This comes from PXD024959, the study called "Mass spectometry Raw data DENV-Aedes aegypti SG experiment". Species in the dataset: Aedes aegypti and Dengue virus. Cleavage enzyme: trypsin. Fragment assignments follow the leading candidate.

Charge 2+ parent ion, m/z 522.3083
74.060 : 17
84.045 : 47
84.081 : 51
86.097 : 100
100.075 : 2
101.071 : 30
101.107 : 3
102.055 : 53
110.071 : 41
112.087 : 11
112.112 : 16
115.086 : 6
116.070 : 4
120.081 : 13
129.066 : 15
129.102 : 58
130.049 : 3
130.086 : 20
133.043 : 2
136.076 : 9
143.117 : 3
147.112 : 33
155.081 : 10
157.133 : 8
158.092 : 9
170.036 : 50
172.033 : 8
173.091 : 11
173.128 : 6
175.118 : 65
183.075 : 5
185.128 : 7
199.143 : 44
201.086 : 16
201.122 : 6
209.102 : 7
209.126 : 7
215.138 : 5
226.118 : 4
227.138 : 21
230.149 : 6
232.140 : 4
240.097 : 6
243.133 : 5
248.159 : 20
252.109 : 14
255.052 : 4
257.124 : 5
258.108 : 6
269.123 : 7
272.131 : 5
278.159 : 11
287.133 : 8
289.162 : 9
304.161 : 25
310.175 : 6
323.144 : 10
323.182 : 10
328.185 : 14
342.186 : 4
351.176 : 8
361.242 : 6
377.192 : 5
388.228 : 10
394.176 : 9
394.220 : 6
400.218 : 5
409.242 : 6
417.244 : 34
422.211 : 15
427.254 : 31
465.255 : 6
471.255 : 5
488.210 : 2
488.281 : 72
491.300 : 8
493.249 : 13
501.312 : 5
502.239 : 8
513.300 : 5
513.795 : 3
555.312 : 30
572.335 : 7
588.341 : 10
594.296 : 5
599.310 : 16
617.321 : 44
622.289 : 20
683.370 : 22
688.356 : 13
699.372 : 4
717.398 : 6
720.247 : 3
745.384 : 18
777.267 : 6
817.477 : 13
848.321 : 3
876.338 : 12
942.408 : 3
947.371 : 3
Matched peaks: 147.112 is y1+ | 248.159 is y2+ | 361.242 is y3+ | 427.254 is b4+ | 555.312 is b5+ | 683.370 is b6+ | 129.102 is y1-H2O+ | 130.086 is y1-NH3+ | 230.149 is y2-H2O+ | 409.242 is b4-H2O+ | 185.128 is a2+ | 513.300 is precursor-H2O++ | 513.795 is precursor-NH3++ | 74.060 is imm. T | 84.045 is imm. Q-NH3 | 84.081 is imm. K-NH3 | 86.097 is imm. L/I | 101.071 is imm. Q | 101.107 is imm. K
Peptide call: [+26.0157]-VSTIQQLTK (outside chance, 35%) / [+26.0157]-VTSIQQLTK (outside chance, 20%) / none of these (uncertain, 45%)
Two adjacent residues could be the other way round.